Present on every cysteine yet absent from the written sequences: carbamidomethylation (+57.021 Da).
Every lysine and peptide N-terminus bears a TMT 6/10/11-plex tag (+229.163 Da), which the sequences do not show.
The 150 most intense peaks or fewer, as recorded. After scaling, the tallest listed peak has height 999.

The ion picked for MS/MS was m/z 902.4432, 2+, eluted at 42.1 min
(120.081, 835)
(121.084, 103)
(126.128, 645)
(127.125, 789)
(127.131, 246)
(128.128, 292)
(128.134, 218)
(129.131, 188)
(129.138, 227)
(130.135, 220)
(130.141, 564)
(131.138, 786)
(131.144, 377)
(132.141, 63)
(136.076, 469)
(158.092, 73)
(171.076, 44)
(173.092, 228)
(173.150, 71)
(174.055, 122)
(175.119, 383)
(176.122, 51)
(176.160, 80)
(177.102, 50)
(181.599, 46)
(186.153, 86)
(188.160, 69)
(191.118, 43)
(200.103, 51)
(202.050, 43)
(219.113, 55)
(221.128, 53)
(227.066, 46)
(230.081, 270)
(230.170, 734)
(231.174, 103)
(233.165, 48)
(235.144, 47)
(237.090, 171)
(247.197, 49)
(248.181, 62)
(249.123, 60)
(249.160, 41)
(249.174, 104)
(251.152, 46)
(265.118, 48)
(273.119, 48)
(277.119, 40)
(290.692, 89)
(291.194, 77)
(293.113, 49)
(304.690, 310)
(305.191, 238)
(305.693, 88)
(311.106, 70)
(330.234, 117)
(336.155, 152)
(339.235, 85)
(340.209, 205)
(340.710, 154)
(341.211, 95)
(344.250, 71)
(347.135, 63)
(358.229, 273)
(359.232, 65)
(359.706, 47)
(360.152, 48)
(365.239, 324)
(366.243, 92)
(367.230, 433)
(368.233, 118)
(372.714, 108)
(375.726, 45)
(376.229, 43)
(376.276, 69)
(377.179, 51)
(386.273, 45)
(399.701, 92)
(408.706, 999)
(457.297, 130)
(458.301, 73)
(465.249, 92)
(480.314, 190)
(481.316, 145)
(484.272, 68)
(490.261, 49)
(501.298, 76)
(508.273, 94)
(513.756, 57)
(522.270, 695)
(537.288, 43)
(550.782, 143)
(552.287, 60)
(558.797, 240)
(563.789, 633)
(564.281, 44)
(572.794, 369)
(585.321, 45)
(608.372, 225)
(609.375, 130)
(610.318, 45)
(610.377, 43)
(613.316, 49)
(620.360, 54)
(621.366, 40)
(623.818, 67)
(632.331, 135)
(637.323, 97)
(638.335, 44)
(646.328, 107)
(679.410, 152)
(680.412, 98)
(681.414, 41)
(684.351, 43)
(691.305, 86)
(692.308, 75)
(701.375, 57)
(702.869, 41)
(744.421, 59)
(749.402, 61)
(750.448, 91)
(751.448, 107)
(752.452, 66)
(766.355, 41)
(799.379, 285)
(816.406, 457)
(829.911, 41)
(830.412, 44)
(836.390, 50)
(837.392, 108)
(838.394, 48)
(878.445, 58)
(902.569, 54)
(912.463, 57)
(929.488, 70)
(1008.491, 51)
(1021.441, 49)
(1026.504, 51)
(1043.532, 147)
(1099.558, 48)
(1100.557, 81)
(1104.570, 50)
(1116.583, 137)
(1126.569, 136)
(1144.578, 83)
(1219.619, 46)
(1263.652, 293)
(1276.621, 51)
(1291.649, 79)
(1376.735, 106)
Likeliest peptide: RDEADINTFIYM(+15.99)A (0.99)
Molecular formula: C76[13C]4H123N18[15N]O26S; Precursor mass error: +0.4 ppm; Explained intensity: 53%; Source protein: Cullin-5 (Cul5, Q9JJ31); Residues: 768-780; Protein's organism: Rattus norvegicus; Measured neutral mass: 1802.872 Da; Order not shown by the fragments: E3-A4, M12-A13
Fragment ions:
- 120.081: imm. F
- 127.125: reporter
- 131.138: reporter
- 230.170: intact tag
- 522.270: b7^2+
- 126.128: reporter
- 563.789: b8-H2O^2+
- 130.141: reporter
- 136.076: imm. Y
- 816.406: b5
- 131.144: reporter
- 572.794: b8^2+
- 1263.652: a9
- 128.128: reporter
- 799.379: b5-NH3
- 127.131: reporter
- 173.092: y2-CH4SO
- 129.138: reporter
- 130.135: reporter
- 128.134: reporter
- 129.131: reporter
- 237.090: y2
- 336.155: y3-CH4SO
- 1043.532: b7
- 1116.583: a8
- 1126.569: b8-H2O
- 646.328: b9^2+
- 121.084: imm. F isotope
- 231.174: intact tag isotope
- 637.323: b9-H2O^2+
- 465.249: b6^2+
- 1144.578: b8
- 1291.649: b9
- 501.298: b2
- 929.488: b6
- 484.272: b2-NH3
- 132.141: reporter isotope
- 513.756: b7-NH3^2+
- 912.463: b6-NH3
- 701.375: b4
- 1026.504: b7-NH3
- 613.316: b3-NH3
- 386.273: b1
- 564.281: b8-NH3^2+
- 684.351: b4-NH3
- 702.869: b10^2+

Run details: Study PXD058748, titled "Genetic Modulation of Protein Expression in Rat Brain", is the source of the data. Sample: Rattus norvegicus. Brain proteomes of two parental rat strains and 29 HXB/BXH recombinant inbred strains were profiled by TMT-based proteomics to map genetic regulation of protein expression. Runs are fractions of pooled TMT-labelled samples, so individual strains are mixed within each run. The sample: material: whole brain. Protein digestion was performed with trypsin. Mass spectrometer: Orbitrap Fusion. Fragmentation method: HCD.